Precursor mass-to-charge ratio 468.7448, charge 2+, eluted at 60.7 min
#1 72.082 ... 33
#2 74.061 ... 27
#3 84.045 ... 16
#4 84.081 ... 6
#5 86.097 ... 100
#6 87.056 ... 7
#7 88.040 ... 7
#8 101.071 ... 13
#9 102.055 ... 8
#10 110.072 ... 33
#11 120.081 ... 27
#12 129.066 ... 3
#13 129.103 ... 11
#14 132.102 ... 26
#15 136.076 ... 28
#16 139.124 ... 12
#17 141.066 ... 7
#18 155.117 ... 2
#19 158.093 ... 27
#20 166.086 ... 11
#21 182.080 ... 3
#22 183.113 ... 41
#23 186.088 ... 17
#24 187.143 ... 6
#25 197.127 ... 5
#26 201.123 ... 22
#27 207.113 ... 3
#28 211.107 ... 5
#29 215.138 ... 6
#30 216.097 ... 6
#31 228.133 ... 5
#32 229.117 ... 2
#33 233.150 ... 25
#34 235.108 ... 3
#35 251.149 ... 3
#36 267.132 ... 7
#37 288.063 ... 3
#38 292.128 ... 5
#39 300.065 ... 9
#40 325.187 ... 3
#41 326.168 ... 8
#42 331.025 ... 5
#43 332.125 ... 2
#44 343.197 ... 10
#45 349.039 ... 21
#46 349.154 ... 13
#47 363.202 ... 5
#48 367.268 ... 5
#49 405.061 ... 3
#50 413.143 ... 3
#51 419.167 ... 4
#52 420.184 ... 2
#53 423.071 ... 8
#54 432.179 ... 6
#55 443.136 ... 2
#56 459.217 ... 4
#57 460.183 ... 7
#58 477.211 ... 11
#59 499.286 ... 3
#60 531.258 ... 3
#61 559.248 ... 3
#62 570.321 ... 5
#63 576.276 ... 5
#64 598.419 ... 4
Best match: NAYAGVQTI (near certain)
PTMs: none; Elemental formula: C41H65N11O14; Explained intensity: 56%; Protein match: Dehydrogenase/reductase SDR family member 1 (DHRS1, Q96LJ7); Organism: Homo sapiens
Fragment assignments: 72.082 -> Imm-V, 74.061 -> Imm-T, 84.045 -> Imm-Q-NH3, 86.097 -> Imm-L/I, 87.056 -> a1, 101.071 -> Imm-Q, 129.066 -> int. AG, 132.102 -> y1, 136.076 -> Imm-Y, 158.093 -> a2, 186.088 -> b2, 207.113 -> int. AY-CO, 215.138 -> y2-H2O, 228.133 -> int. VQ, 233.150 -> y2, 235.108 -> int. AY, 292.128 -> int. YAG, 332.125 -> b3-NH3, 343.197 -> y3-H2O, 349.154 -> b3, 420.184 -> b4, 460.183 -> b5-NH3, 477.211 -> b5, 499.286 -> y5-H2O, 559.248 -> b6-NH3, 570.321 -> y6-H2O, 576.276 -> b6

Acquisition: The sample under study is from Homo sapiens. The sample: extract: MHC class I immunoprecipitated peptides. The experiment did not involve protease digestion of the sample. Mass spectrometer used: orbitrap.